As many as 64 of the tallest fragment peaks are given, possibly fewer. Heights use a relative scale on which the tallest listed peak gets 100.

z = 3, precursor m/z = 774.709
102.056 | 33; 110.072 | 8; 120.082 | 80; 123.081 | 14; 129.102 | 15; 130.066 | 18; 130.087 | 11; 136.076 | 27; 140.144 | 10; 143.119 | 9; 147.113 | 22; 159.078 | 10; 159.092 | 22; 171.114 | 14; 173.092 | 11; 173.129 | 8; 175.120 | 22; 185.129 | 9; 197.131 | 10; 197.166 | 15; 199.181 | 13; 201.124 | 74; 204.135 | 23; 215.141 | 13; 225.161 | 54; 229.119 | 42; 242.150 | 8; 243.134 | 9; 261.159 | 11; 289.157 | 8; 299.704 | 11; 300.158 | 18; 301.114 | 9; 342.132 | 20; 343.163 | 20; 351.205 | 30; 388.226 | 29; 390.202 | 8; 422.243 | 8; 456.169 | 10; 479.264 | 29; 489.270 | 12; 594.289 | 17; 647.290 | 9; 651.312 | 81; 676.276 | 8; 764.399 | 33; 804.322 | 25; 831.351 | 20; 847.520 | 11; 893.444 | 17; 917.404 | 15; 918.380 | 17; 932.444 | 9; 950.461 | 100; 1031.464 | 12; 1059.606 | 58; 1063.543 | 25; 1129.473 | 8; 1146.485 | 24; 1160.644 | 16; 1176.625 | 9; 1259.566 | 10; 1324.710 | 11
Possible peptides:
1. DLNPEDFWEIIGELGDGAFGK (very strong)
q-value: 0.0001 | Protein: STE20-like serine/threonine-protein kinase (SLK, Q9H2G2) | Residues: 27-47
Assigned peaks: 950.461: y10 | 651.312: y7 | 120.082: imm F | 201.124: a2 | 229.119: b2 | 102.056: imm E | 764.399: y8 | 351.205: y3 | 479.264: y5 | 1063.543: y11 | 804.322: internal PEDFWE | 1146.485: b9 | 204.135: y2 | 159.092: imm W | 147.113: y1 | 342.132: internal PED | 831.351: b7 | 343.163: b3 | 300.158: internal IGE | 594.289: y6 | 893.444: y9 | 129.102: y1-H2O | 171.114: internal IG | 215.141: internal EI-CO | 130.087: y1-NH3 | 1259.566: b10 | 1176.625: y12 | 243.134: internal EI | 301.114: internal GDGA | 932.444: y10-H2O | 143.119: internal IG-CO | 422.243: y4

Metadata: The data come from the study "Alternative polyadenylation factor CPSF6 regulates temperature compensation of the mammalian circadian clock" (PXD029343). The sample was taken from Homo sapiens. Experimental condition: strain: U-2 OS; material: cells. Enzyme used for proteolysis: trypsin. Acquisition details: instrument Q Exactive HF, fragmentation HCD.